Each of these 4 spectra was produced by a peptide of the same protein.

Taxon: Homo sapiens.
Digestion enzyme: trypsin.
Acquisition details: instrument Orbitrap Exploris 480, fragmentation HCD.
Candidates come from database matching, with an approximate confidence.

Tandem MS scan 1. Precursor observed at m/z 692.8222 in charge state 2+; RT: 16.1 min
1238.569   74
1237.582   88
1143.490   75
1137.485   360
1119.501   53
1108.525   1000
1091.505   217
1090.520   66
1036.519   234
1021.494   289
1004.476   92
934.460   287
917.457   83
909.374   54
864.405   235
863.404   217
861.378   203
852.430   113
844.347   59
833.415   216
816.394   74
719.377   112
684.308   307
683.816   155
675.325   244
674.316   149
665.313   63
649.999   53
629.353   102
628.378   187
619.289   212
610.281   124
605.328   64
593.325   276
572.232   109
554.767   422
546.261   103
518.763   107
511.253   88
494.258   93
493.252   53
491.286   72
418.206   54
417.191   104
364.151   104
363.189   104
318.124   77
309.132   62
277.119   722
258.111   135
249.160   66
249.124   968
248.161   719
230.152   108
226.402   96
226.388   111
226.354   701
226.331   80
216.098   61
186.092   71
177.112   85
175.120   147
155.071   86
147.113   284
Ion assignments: 147.113 = y1 | 248.161 = y2 | 363.189 = y3 | 491.286 = y4 | 605.328 = y5 | 719.377 = y6 | 833.415 = y7 | 934.460 = y8 | 1021.494 = y9 | 511.253 = y9²⁺ | 1108.525 = y10 | 554.767 = y10²⁺ | 619.289 = y11²⁺ | 277.119 = b2 | 364.151 = b3 | 1137.485 = b10 | 230.152 = y2-H2O | 816.394 = y7-NH3 | 1004.476 = y9-NH3 | 1090.520 = y10-H2O | 1091.505 = y10-NH3 | 610.281 = y11-H2O²⁺ | 249.124 = a2 | 683.816 = precursor-H2O²⁺ | 684.308 = precursor-NH3²⁺ | 216.098 = int(TN)
Proposed peptide: FESSTNNNKDTK
How sure: very strong
Runners-up: none in contention

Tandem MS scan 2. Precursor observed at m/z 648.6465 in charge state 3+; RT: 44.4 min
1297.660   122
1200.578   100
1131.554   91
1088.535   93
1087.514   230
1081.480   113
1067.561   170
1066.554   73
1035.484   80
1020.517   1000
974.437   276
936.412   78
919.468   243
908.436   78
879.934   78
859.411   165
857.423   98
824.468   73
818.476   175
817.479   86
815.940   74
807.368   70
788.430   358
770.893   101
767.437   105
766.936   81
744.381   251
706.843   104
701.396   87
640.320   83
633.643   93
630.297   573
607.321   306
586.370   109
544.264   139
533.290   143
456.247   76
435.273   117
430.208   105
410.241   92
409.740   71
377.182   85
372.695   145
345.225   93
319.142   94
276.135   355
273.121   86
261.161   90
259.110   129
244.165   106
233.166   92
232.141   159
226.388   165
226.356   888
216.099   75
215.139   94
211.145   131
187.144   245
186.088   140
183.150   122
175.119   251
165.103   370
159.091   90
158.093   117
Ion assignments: 175.119 = y1 | 435.273 = y3 | 607.321 = y5 | 744.381 = y6 | 372.695 = y6²⁺ | 859.411 = y7 | 430.208 = y7²⁺ | 974.437 = y8 | 1087.514 = y9 | 544.264 = y9²⁺ | 1297.660 = y11 | 706.843 = y12²⁺ | 770.893 = y13²⁺ | 879.934 = y15²⁺ | 908.436 = y16²⁺ | 186.088 = b2 | 273.121 = b3 | 857.423 = b8 | 158.093 = a2
Proposed peptide: [+57.0215]-AGSMKDPLLDDHGDFIR
How sure: strong
Runners-up: none in contention

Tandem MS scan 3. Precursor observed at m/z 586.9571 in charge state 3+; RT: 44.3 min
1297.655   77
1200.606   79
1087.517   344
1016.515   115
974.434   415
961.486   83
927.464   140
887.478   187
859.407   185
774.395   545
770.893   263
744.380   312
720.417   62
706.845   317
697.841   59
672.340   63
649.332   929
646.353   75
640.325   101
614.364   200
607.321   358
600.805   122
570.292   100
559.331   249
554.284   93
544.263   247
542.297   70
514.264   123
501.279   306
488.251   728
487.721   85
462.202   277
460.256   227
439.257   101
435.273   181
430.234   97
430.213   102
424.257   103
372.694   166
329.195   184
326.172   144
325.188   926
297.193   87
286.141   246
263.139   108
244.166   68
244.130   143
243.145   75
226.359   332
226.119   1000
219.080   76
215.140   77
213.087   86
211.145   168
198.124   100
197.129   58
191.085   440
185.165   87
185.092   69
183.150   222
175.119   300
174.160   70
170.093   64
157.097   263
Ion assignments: 175.119 = y1 | 435.273 = y3 | 607.321 = y5 | 744.380 = y6 | 372.694 = y6²⁺ | 859.407 = y7 | 974.434 = y8 | 487.721 = y8²⁺ | 1087.517 = y9 | 544.263 = y9²⁺ | 1200.606 = y10 | 600.805 = y10²⁺ | 1297.655 = y11 | 649.332 = y11²⁺ | 706.845 = y12²⁺ | 770.893 = y13²⁺ | 514.264 = y13³⁺ | 219.080 = b2 | 462.202 = b4 | 672.340 = b6 | 640.325 = y11-H2O²⁺ | 697.841 = y12-H2O²⁺ | 191.085 = a2 | 183.150 = int(PL-CO) | 185.092 = int(DP-CO) | 211.145 = int(PL) | 213.087 = int(DP) | 244.130 = int(KD) | 326.172 = int(DPL) | 439.257 = int(DPLL) | 554.284 = int(PLLDD)
Proposed peptide: SMKDPLLDDHGDFIR
How sure: very strong
Runners-up: none in contention

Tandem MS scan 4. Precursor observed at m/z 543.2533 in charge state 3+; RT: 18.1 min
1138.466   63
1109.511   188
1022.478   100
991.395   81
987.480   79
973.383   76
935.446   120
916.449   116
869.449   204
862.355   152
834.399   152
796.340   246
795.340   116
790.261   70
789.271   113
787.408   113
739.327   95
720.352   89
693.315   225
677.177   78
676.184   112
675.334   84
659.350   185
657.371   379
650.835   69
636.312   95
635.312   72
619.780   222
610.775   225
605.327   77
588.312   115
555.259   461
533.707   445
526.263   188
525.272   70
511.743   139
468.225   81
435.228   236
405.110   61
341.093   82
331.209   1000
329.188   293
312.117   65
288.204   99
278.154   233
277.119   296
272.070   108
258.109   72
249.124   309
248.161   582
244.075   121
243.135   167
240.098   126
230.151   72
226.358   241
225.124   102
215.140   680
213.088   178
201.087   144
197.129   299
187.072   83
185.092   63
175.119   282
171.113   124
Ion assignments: 248.161 = y2 | 605.327 = y5 | 720.352 = y6 | 834.399 = y7 | 935.446 = y8 | 468.225 = y8²⁺ | 1022.478 = y9 | 511.743 = y9²⁺ | 1109.511 = y10 | 555.259 = y10²⁺ | 619.780 = y11²⁺ | 243.135 = b2 | 693.315 = b6 | 230.151 = y2-H2O | 610.775 = y11-H2O²⁺ | 225.124 = b2-H2O | 215.140 = a2
Proposed peptide: ELFESSTNN[+0.9840]NKDTK
How sure: strong
Runners-up: none in contention

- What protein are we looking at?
  Unconventional myosin-VI (MYO6, Q9UM54).

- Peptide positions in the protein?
  AGSMKDPLLDDHGDFIR (303-319), SMKDPLLDDHGDFIR (305-319), ELFESSTNNNKDTK (619-632), FESSTNNNKDTK (621-632).

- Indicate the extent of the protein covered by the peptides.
  Of 1294 residues, they cover 31 (2%).